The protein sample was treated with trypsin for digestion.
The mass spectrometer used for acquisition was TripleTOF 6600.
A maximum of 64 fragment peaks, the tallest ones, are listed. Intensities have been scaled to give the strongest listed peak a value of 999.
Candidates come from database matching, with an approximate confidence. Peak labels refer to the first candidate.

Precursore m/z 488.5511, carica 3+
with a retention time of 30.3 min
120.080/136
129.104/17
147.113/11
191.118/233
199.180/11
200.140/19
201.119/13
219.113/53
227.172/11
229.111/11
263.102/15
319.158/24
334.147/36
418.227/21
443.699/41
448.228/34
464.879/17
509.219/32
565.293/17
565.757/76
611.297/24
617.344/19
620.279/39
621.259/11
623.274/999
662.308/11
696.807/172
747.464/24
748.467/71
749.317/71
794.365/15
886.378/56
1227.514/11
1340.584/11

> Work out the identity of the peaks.
448.23 y(3) +C[+57.0215]LR; 620.28 y(5) +GD; 749.32 y(6) +E; 886.38 y(7) +H; 443.70 y(7)²⁺; 509.22 y(8)²⁺ +M; 565.76 y(9)²⁺ +L; 623.27 y(10)²⁺ +D; 696.81 y(11)²⁺ +F; 219.11 b(2) +AF; 1227.51 y(10)-H2O; 191.12 a(2); 263.10 int FD; 120.08 imm(F)

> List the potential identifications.
AFDLMHEGDC[+57.0215]LR
Certainty: 0.99

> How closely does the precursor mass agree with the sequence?
We calculate m/z 488.5517, so the error is -1.3 ppm.

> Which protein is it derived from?
S-(hydroxymethyl)glutathione dehydrogenase (CEY00_Acc14678, A0A2R6QSH7), residues 361 to 372.

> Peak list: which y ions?
y3, y5, y6, y7, y8, y9, y10 and y11.

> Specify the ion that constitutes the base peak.
The peak at m/z 623.274 is assigned to y(10)²⁺, which represents the last 10 residues (DLMHEGDCLR), charge 2+.